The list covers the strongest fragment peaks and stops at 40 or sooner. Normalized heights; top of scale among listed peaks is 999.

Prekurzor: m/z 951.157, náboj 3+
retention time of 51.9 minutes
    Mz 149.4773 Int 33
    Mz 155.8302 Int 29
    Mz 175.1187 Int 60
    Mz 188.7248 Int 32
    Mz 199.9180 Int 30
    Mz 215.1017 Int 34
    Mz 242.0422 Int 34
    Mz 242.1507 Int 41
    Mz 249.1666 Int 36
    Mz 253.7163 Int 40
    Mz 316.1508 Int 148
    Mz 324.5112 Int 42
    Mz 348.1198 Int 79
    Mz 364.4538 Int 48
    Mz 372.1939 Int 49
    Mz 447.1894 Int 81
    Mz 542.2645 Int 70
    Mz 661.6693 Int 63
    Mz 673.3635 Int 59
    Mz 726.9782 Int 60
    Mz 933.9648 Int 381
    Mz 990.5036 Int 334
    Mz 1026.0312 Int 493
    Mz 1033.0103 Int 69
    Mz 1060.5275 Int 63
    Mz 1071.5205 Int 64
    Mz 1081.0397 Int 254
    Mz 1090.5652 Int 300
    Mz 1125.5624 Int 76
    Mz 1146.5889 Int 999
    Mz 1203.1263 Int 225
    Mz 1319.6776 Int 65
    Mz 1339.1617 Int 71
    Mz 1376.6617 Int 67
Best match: VDTMIIQAIGLLDDLDKELNTYAMR
Confidence in the match: probable, 90%
Modifications: none | Formula: C124H207N31O41S2 | Monoisotopic mass: 2850.4507 Da | Explained intensity: 75% | Bonds covered: 10 of 24 | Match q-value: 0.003 | Precursor neutral mass: 2850.449 Da | Residues the ladder does not order: V1-D2, G10-D16, K17-M24
Annotation:
1146.5889: y20^2
1026.0312: y18^2
933.9648: y16^2
990.5036: y17^2
1081.0397: y19-H2O^2
1203.1263: y21^2
316.1508: b3
447.1894: b4
348.1198: int. DTM
1125.5624: y9
1339.1617: b24^2
542.2645: b5-H2O
175.1187: y1
673.3635: b6
242.1507: int. IQ
215.1017: b2

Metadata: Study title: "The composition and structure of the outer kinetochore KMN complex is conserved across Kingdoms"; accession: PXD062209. Sample: Arabidopsis thaliana. Recorded for this sample: material: cell suspension culture; extract: GSrhino affinity purification, on-bead digest. The peptides come from proteins digested with trypsin. Instrument | Q Exactive.